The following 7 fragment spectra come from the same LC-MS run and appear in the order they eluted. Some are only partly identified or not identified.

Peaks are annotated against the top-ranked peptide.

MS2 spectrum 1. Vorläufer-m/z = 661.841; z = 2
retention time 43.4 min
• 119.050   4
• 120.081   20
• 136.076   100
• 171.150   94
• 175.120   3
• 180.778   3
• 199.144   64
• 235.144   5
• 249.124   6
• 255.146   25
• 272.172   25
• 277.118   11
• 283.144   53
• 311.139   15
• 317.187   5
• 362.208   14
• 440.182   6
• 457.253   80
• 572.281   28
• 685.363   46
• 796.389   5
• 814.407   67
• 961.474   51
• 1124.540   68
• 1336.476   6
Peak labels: y1 +R (175.120), y2 +P (272.172), y4 +GQ (457.253), y5 +N[Deamidated] (572.281), y6 +L (685.363), y7 +E (814.407), y8 +F (961.474), y9 +Y (1124.540), b2 +VV (199.144), b3 +Y (362.208), y2-NH3 (255.146), y7-H2O (796.389), a2 (171.150), internal FE-CO (249.124), internal FE (277.118), internal YF-CO (283.144), internal YF (311.139), internal YFE (440.182), immonium F (120.081), immonium Y (136.076)
First choice: VVYFELN[Deamidated]GQPR
Confidence: very high
Chemical formula: C61H91N15O18
Calculated mass: 1321.6667 Da
Protein match: Pyruvate carboxylase (pyc, Q9KWU4)
Neutral mass: 1321.667 Da

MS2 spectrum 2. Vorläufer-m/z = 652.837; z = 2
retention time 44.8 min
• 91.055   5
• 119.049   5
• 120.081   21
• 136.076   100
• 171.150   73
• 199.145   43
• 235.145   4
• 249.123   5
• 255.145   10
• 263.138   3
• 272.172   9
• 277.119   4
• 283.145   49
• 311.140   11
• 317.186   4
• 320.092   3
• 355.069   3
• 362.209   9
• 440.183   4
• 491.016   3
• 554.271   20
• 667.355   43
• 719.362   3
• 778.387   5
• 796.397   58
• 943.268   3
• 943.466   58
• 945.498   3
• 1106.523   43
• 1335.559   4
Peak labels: y2 +PR (272.172), y5 +N[Ammonia-loss]GQ (554.271), y6 +L (667.355), y7 +E (796.397), y8 +F (943.466), y9 +Y (1106.523), b2 +VV (199.145), b3 +Y (362.209), y2-NH3 (255.145), y7-H2O (778.387), a2 (171.150), internal VY-CO (235.145), internal FE-CO (249.123), internal VY (263.138), internal FE (277.119), internal YF-CO (283.145), internal YF (311.140), internal YFE (440.183), immonium F (120.081), immonium Y (136.076)
First choice: VVYFELN[Ammonia-loss]GQPR
Confidence: low
Other possibilities: VVYFELNGQ[Ammonia-loss]PR (very low)
Neutral mass: 1303.659 Da

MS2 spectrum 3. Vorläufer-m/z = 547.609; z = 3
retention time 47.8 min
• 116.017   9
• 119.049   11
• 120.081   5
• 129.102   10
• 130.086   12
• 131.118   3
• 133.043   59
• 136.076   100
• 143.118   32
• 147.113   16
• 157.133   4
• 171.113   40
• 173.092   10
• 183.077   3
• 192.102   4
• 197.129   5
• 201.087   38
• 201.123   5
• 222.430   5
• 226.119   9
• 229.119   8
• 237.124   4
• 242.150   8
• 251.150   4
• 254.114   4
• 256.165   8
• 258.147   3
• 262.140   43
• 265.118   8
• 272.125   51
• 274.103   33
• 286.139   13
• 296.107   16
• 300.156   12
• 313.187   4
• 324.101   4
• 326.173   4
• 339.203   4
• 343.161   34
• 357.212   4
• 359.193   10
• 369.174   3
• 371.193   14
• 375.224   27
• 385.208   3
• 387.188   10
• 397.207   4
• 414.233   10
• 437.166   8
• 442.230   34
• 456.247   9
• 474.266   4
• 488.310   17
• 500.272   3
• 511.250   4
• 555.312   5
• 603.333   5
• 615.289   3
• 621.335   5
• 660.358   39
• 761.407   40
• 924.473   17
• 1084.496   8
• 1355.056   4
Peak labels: y1 +K (147.113), y2 +D (262.140), y3 +L (375.224), y4 +I (488.310), y5 +D (603.333), y6 +G (660.358), y7 +T (761.407), y8 +Y (924.473), y9 +C[Carbamidomethyl] (1084.496), b2 +VA (171.113), b3 +E (300.156), b4 +A (371.193), b5 +A (442.230), b6 +I (555.312), y1-H2O (129.102), y1-NH3 (130.086), y3-H2O (357.212), a2 (143.118), a5 (414.233), internal AE-CO (173.092), internal AE-H2O (183.077), internal AE (201.087), internal DI-CO (201.123), internal DI (229.119), internal YT-CO (237.124), internal AEA-H2O (254.114), internal AAI (256.165), internal YT (265.118), internal AEA (272.125), internal TGD (274.103), internal GDI (286.139), internal C[Carbamidomethyl]Y-CO (296.107), internal C[Carbamidomethyl]Y (324.101), internal AEAA (343.161), internal EAAI (385.208), internal TGDI (387.188), internal YTGD (437.166), immonium C(cam) (133.043), immonium Y (136.076)
First choice: VAEAAIC[Carbamidomethyl]YTGDILDK at M+2
Confidence: very high
Chemical formula: C71H115N17O25S
Calculated mass: 1637.7971 Da
Protein match: Pyruvate carboxylase (pyc, Q9KWU4)
Neutral mass: 1639.805 Da (M+2 peak)

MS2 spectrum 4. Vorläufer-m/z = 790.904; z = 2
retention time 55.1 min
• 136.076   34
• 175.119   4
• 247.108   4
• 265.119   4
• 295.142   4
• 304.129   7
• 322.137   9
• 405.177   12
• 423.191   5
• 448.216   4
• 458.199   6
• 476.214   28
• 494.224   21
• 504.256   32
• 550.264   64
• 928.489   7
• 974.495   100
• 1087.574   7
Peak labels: y1 +R (175.119), y4 +PS[Formyl]Y (550.264), y8 (974.495), y9 +I (1087.574), b3 +TGY (322.137), b4 +T (423.191), b5 +A (494.224), b3-H2O (304.129), b4-H2O (405.177), b5-H2O (476.214), internal YT-H2O (247.108), internal YT (265.119), immonium Y (136.076)
First choice: TGYTAIPVLDPS[Formyl]YR
Confidence: low
Neutral mass: 1579.793 Da

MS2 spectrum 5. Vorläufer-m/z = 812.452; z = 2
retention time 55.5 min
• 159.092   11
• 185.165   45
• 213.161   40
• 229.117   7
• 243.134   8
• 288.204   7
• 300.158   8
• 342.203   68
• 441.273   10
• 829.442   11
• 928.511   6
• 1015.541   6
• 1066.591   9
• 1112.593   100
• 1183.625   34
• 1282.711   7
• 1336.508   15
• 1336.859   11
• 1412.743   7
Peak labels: y2 +LR (288.204), y7 (829.442), y8 +V (928.511), y9 +S (1015.541), y10 +P (1112.593), y11 +A (1183.625), y12 +V (1282.711), b2 +VI (213.161), b3 +E (342.203), b4 +V (441.273), a2 (185.165), internal EV (229.117), internal IE (243.134), internal EVA (300.158)
First choice: VIEVAPSVS[Formyl]LSPELR
Confidence: low
Other possibilities: VIEVAPSVSLS[Formyl]PELR (low)
Protein match: Pyruvate carboxylase (pyc, Q9KWU4)
Neutral mass: 1622.889 Da

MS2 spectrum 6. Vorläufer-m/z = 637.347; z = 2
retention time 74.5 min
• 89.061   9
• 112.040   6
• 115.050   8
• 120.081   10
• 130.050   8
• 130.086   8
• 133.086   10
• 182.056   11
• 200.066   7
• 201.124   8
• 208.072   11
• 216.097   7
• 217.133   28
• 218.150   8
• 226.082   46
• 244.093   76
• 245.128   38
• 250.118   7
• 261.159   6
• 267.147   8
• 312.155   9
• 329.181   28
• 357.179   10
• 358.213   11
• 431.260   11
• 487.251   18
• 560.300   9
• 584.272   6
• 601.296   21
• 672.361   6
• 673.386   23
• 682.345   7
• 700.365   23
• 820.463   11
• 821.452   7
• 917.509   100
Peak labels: y2 +AK (218.150), y4 +NV (431.260), y5 +E (560.300), y6 +L (673.386), y7 +F (820.463), y8 +P (917.509), b1 +[Formyl]-T (130.050), b2 +N (244.093), b3 +I (357.179), b5 +PF (601.296), y1-NH3 (130.086), y2-NH3 (201.124), b2-H2O (226.082), b5-NH3 (584.272), a2 (216.097), a3 (329.181), internal PF-CO (217.133), internal PF (245.128), internal FL (261.159), internal IPF (358.213), internal PFLENV (700.365), immonium F (120.081)
First choice: [Formyl]-TNIPFLENVAK
Confidence: high
Chemical formula: C58H92N14O18
Calculated mass: 1272.6714 Da
Protein match: Pyruvate carboxylase (pyc, Q9KWU4)
Neutral mass: 1272.679 Da

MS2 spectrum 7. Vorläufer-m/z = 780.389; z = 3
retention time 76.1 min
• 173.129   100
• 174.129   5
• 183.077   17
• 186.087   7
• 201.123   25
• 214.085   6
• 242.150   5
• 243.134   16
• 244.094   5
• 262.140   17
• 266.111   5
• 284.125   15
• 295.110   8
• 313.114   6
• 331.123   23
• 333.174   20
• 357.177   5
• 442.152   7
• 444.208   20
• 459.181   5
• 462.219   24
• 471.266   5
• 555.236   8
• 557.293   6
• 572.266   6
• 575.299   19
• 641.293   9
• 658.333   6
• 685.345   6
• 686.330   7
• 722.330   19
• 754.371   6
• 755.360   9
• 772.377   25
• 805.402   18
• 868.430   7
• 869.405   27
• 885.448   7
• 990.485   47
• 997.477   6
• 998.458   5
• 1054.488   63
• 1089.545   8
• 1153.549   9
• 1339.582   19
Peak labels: y2 +DK (262.140), y3 +A (333.174), y4 +E (462.219), y5 +I (575.299), y6 +M[Oxidation] (722.330), y7 +F (869.405), y8 +Q (997.477), y9 +G (1054.488), y10 +V (1153.549), b2 +SL (201.123), b7 (772.377), y4-H2O (444.208), y5-H2O (557.293), y7-CH4SO (805.402), y9-CH4SO (990.485), b6-H2O (641.293), b7-H2O (754.371), b7-NH3 (755.360), b8-NH3 (868.430), a2 (173.129), internal GQ (186.087), internal LQ (242.150), internal LE (243.134), internal DQ (244.094), internal FM[Oxidation] (295.110), internal QSD-H2O (313.114), internal QSD (331.123), internal DQL (357.177), internal QSDQ (459.181)
First choice: SLQSDQLLEATVGQFM[Oxidation]IEADK
Confidence: very high
Chemical formula: C100H163N25O37S
Calculated mass: 2338.1362 Da
Protein match: Cyclic di-AMP receptor B (darB, O31698)
Neutral mass: 2338.145 Da

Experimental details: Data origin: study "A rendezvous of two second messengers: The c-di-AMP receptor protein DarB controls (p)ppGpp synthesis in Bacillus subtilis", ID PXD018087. Derived from Bacillus subtilis subsp. subtilis str. 168. Experimental condition: strain: 168; material: affinity pull-down eluate; extract: SDS-PAGE gel band, in-gel trypsin digest. Digestion enzyme: trypsin. Fragmentation was carried out by HCD.